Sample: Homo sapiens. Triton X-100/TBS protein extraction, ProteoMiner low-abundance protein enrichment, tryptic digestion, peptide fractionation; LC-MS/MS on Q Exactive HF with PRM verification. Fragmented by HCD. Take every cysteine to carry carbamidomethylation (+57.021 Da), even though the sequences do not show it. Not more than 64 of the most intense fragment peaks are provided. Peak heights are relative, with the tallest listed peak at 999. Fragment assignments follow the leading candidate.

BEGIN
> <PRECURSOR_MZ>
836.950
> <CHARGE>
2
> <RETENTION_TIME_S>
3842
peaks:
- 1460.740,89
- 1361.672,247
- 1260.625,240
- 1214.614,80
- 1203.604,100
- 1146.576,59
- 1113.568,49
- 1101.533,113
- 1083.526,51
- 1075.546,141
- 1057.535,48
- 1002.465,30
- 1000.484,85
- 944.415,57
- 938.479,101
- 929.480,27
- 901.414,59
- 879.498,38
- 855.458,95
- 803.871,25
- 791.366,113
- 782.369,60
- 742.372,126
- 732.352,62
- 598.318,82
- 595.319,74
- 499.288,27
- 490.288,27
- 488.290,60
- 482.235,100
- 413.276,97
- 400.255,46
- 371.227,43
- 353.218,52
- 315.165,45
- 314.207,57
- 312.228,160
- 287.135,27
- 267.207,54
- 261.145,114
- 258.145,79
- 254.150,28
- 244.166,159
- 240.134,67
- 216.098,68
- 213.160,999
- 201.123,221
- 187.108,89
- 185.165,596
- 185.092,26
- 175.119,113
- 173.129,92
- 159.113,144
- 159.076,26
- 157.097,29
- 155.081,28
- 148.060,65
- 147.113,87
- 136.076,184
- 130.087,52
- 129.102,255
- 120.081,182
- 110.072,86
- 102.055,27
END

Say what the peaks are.
  148.06 y1 +E
  261.15 y2 +L
  598.32 y5 +HTV
  742.37 y7 +GS
  855.46 y8 +I
  1075.55 y10 +GY
  1146.58 y11 +A
  1203.60 y12 +G
  1260.63 y13 +G
  1361.67 y14 +T
  1460.74 y15 +V
  213.16 b2 +VL
  312.23 b3 +V
  413.28 b4 +T
  1057.54 y10-18
  185.17 a2
  159.08 TG internal
  173.13 VT-28 internal
  201.12 VT internal
  216.10 TGG internal
  240.13 VTG-18 internal
  258.15 VTG internal
  287.14 TGGA internal
  314.21 LVT internal
  315.17 VTGG internal
  371.23 LVTG internal
  102.06 imm E
  110.07 imm H
  136.08 imm Y

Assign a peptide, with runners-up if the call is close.
1. VLVTGGAGYIGSHTVLE - 0.99